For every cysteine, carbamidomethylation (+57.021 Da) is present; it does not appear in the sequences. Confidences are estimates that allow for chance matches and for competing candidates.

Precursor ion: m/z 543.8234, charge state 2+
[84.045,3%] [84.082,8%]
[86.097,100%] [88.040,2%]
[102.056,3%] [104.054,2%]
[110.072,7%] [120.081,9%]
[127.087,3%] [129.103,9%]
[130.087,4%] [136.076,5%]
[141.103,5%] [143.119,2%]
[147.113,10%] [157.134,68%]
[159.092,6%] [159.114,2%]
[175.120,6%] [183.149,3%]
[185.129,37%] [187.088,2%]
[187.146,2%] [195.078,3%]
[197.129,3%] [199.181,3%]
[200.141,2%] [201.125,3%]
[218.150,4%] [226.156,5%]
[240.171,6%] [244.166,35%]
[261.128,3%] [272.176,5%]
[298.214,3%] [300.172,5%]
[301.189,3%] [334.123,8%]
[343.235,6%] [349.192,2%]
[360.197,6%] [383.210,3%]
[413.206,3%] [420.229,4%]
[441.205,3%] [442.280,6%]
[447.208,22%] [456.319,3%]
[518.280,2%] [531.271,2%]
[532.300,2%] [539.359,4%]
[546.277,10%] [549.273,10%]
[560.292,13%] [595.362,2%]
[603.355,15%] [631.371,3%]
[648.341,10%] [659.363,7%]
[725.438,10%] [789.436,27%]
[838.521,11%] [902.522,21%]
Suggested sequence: AILWM[+15.9949]IVPK
Confidence: very high, 99%
Modifications: oxidation on M5 | Theoretical neutral mass: 1085.6307 Da | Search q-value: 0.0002 | Species: Enterobacter cloacae | Precursor neutral mass: 1085.632 Da | Order not shown by the fragments: A1-I2
Labelled peaks: 84.08 = K-NH3 immonium; 86.10 = L/I immonium; 104.05 = M immonium; 129.10 = y1-H2O; 130.09 = y1-NH3; 147.11 = y1; 157.13 = a2; 159.09 = W immonium; 185.13 = b2; 197.13 = internal VP; 226.16 = y2-H2O; 244.17 = y2; 261.13 = internal M[+15.9949]I; 272.18 = internal LW-CO; 298.21 = b3; 300.17 = internal LW; 334.12 = internal WM[+15.9949]; 343.24 = y3; 360.20 = internal M[+15.9949]IV; 447.21 = internal LWM[+15.9949]; 456.32 = y4; 539.36 = y5-CH4SO; 546.28 = internal WM[+15.9949]IV; 560.29 = internal ILWM[+15.9949]; 603.36 = y5; 725.44 = y6-CH4SO; 789.44 = y6; 838.52 = y7-CH4SO; 902.52 = y7

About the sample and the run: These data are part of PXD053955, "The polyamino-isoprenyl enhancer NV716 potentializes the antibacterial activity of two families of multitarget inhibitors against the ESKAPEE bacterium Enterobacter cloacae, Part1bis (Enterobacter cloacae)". Taxon: Enterobacter cloacae. Conditions of this sample: strain: ATCC 23355; material: cell lysate; extract: streptavidin enrichment of click-labelled proteins. The peptides result from digestion with trypsin. MS instrument: Q Exactive Plus. Where isotope peaks gave a fragment's charge, it was converted to its singly charged m/z.